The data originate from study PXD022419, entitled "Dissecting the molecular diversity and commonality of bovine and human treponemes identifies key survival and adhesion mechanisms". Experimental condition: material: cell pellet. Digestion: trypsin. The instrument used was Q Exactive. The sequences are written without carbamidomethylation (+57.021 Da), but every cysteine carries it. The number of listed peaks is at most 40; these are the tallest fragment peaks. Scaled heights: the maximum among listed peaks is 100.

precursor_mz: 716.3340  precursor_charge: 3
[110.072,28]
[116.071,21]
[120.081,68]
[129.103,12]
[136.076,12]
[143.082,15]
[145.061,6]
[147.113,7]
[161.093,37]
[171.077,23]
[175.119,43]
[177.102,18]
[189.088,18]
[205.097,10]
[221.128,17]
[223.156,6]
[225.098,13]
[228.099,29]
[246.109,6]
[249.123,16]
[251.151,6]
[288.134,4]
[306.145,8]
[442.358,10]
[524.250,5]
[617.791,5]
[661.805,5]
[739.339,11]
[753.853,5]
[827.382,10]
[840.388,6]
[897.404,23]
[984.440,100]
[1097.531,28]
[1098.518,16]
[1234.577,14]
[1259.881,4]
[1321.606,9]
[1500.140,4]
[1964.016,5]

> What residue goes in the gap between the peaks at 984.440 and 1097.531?
The step is 113.091; leucine or isoleucine (L/I) has residue mass 113.084 and matches it.

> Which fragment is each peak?
110.072 imm(H); 120.081 imm(F); 136.076 imm(Y); 145.061 int. SG; 161.093 a2; 171.077 b2-H2O; 175.119 y1; 177.102 int. GF-CO; 189.088 b2; 205.097 int. GF; 221.128 int. FT-CO; 223.156 int. HL-CO; 225.098 int. SH; 228.099 b3-H2O; 246.109 b3; 249.123 int. FT; 251.151 int. HL; 288.134 int. GFT-H2O; 306.145 int. GFT; 524.250 y4; 617.791 y12++; 739.339 y7; 753.853 y15++; 827.382 y16++; 840.388 y8; 897.404 y9; 984.440 y10; 1097.531 y11; 1234.577 y12; 1321.606 y13

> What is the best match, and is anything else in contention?
TSGFTFGQSHLSGTGSAYADR - 0.99

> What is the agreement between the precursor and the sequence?
The calculated value is m/z 716.3311, and the resulting error is +4.0 ppm.

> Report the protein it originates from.
Methyl-accepting chemotaxis protein signaling domain protein (TPHV1_220005, A0A0B7GYZ0, Treponema phagedenis), residues 285 to 305; it is shared, with other genes numbering 1.